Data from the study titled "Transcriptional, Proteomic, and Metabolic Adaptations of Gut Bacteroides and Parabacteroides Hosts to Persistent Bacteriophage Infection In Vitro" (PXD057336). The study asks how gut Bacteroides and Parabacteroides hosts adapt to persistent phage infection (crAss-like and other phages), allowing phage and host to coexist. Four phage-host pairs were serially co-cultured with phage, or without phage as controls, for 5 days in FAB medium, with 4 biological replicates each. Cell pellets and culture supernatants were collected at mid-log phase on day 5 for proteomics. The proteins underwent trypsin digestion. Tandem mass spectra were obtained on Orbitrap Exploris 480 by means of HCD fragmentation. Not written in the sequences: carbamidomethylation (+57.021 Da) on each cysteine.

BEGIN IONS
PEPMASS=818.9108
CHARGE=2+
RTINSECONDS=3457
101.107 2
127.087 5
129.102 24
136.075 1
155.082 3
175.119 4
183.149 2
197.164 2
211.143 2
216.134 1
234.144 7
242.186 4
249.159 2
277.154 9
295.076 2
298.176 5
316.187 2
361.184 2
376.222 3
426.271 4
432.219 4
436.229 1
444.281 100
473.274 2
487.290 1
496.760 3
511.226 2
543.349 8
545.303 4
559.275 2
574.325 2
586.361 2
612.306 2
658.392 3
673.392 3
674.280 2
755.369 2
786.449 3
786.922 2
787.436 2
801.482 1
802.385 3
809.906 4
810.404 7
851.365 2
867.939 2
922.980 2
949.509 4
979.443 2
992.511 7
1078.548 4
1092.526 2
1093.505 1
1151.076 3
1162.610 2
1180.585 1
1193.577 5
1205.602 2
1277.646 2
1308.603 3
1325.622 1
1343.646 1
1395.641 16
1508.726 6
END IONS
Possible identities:
* KLSDDEYQIIAGER: confident, 99%
Modified residues: none
Elemental formula: C70H113N19O26
Monoisotopic mass: 1635.8104 Da
Mass error: -2.1 ppm
Intensity explained: 28%
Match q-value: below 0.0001
Residues whose order the peaks leave open: G12-E13
Fragment matches: 101.107: a1 | 136.075: Y immonium | 175.119: y1 | 242.186: b2 | 361.184: y3 | 426.271: internal-QIIA | 432.219: y4 | 545.303: y5 | 559.275: b5 | 658.392: y6 | 786.449: y7 | 809.906: p-H2O²⁺ | 810.404: p-NH3²⁺ | 851.365: b7 | 949.509: y8 | 979.443: b8 | 1078.548: y9 | 1092.526: b9 | 1193.577: y10 | 1205.602: b10 | 1308.603: y11 | 1395.641: y12 | 1508.726: y13